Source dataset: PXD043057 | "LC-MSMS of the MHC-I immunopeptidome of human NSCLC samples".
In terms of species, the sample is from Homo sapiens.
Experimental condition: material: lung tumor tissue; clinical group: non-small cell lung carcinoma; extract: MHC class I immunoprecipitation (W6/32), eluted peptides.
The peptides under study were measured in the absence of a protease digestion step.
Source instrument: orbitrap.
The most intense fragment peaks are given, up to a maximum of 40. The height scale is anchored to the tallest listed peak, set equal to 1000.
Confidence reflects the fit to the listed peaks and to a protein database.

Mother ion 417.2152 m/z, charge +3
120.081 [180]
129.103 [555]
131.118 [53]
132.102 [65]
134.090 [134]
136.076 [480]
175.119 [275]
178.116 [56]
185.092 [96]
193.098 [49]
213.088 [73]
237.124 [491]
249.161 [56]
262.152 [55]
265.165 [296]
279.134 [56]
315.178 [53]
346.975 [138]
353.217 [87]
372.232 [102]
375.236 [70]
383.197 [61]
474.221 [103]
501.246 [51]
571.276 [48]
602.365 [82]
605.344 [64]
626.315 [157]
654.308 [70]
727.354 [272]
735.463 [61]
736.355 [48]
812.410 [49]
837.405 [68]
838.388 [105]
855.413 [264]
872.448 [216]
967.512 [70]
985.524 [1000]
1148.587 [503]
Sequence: TYLQSRYYR
Confidence: 0.99
Not ruled out: none
Calculated monoisotopic mass: 1248.6251 Da | Intensity explained: 51% | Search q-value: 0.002 | Measured neutral mass: 1248.624 Da | Residues whose order the peaks leave open: L3-R6
Annotated peaks:
- y1 +R, 175.12
- y3 +YY, 501.25
- y7, 985.52
- y8 +Y, 1148.59
- y5-NH3, 727.35
- y6-NH3, 855.41
- y7-H2O, 967.51
- a2, 237.12
- imm Y, 136.08